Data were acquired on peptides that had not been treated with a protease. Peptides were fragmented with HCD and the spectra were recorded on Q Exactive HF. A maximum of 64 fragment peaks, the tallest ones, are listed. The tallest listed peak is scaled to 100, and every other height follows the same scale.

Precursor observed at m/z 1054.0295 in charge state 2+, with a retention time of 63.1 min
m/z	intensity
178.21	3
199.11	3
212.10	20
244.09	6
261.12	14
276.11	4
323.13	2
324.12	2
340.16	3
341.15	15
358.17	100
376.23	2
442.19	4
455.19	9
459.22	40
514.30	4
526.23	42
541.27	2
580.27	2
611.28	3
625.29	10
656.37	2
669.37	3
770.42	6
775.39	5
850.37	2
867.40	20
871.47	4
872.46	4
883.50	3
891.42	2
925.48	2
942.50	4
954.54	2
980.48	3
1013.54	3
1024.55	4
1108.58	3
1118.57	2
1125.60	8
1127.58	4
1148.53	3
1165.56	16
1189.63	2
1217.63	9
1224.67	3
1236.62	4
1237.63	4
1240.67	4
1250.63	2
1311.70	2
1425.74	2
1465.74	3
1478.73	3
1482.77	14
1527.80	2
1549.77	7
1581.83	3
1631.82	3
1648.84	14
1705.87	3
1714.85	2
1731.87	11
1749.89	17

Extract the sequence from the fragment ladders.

The precursor is at m/z 1054.0295, its charge is 2+, and its neutral mass is 2106.044 Da.

y ladder as read from the C-terminus, with water plus a proton (19.018) as the base:
y2 261.12: +242.10 = a gap consistent with N + Q
y3 358.17: +97.05 = P
y4 459.22: +101.05 = T
y? 871.47: +412.25 = a stretch that the mass alone does not identify
y? 942.50: +71.03 = A
y? 1013.54: +71.04 = A
y? 1127.58: +114.04 = N
y? 1240.67: +113.09 = L/I
y? 1311.70: +71.03 = A
y? 1425.74: +114.04 = N
y? 1482.77: +57.03 = G
y? 1581.83: +99.06 = V
MH+ minus the last y ion: 525.22 = a stretch that the mass alone does not identify

Here is the b series, read from the N-terminus and starting from a proton (1.007):
b? 341.15: +340.14 = a stretch that the mass alone does not identify
b? 455.19: +114.04 = N
b? 526.23: +71.04 = A
b? 625.29: +99.06 = V
b? 867.40: +242.11 = a gap consistent with E + L/I, or N + Q
b? 980.48: +113.08 = L/I
b? 1165.56: +185.08 = a gap consistent with A + N, or G + Q
b? 1478.73: +313.17 = a stretch that the mass alone does not identify
b? 1549.77: +71.04 = A
b? 1648.84: +99.07 = V
b? 1749.89: +101.05 = T
Remaining mass between the last b ion and MH+ - H2O: 339.15 = a stretch that the mass alone does not identify

b 1478.73 plus y 871.47 differs from the neutral mass plus two protons by 242.14 = a gap consistent with E + L/I, or K + N

Together the steps give {340.14}NAVGNALNAA{242.14}AVTP{242.10}, with each open stretch written as its mass. Read L as L or I.

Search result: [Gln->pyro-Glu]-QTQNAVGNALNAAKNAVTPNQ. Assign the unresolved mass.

340.14: [Gln->pyro-Glu]-QTQ, 340.138 by calculation
242.14: KN, 242.138 by calculation
242.10: NQ, 242.102 by calculation
Its calculated mass is 2106.045 Da, and the precursor gives 2106.044.

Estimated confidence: very strong, 99%
Annotation:
ion	m/z
int. TP	199.11
int. PN	212.10
y2-NH3	244.09
y2	261.12
b3-H2O	323.13
b3-NH3	324.12
y3-H2O	340.16
b3	341.15
y3	358.17
y4-NH3	442.19
b4	455.19
y4	459.22
b5	526.23
b6	625.29
b16++	775.39
b9-NH3	850.37
b9	867.40
y8	871.47
y9-NH3	925.48
y9	942.50
b10	980.48
y10	1013.54
y11	1127.58
b12-NH3	1148.53
b12	1165.56
y12	1240.67
y13	1311.70
y14	1425.74
y15-NH3	1465.74
b15	1478.73
y15	1482.77
b16	1549.77
y16	1581.83
b17-NH3	1631.82
b17	1648.84
b18-H2O	1731.87
b18	1749.89
Looks chimeric with: VTYDVPRWTVPAAANADVY [z=2] - y9 891.42, b9 1118.57, b10 1217.63, b14 1527.80